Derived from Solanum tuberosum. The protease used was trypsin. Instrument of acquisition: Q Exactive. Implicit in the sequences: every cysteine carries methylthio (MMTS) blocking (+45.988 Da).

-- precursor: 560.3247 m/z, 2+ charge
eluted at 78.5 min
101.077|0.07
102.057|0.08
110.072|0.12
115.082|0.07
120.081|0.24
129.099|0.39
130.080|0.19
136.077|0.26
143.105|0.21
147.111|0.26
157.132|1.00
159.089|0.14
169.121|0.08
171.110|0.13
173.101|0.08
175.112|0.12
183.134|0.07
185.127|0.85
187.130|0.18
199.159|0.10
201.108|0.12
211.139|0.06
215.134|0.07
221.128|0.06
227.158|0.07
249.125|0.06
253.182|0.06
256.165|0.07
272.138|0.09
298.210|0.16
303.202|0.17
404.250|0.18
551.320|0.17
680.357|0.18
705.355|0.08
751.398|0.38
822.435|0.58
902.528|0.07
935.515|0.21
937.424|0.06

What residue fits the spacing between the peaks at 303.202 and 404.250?
The two peaks differ by 101.048; this matches threonine (T), residue mass 101.048.

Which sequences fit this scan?
ALIAAEFTGVK 0.99

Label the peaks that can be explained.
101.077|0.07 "n/a"
102.057|0.08 "n/a"
110.072|0.12 "n/a"
115.082|0.07 "n/a"
120.081|0.24 "imm(F)"
129.099|0.39 "n/a"
130.080|0.19 "n/a"
136.077|0.26 "n/a"
143.105|0.21 "n/a"
147.111|0.26 "y1"
157.132|1.00 "a2"
159.089|0.14 "n/a"
169.121|0.08 "n/a"
171.110|0.13 "n/a"
173.101|0.08 "n/a"
175.112|0.12 "n/a"
183.134|0.07 "n/a"
185.127|0.85 "b2"
187.130|0.18 "n/a"
199.159|0.10 "n/a"
201.108|0.12 "n/a"
211.139|0.06 "n/a"
215.134|0.07 "n/a"
221.128|0.06 "n/a"
227.158|0.07 "n/a"
249.125|0.06 "n/a"
253.182|0.06 "n/a"
256.165|0.07 "internal-IAA"
272.138|0.09 "n/a"
298.210|0.16 "b3"
303.202|0.17 "y3"
404.250|0.18 "y4"
551.320|0.17 "y5"
680.357|0.18 "y6"
705.355|0.08 "n/a"
751.398|0.38 "y7"
822.435|0.58 "y8"
902.528|0.07 "n/a"
935.515|0.21 "y9"
937.424|0.06 "n/a"

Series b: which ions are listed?
b2 and b3.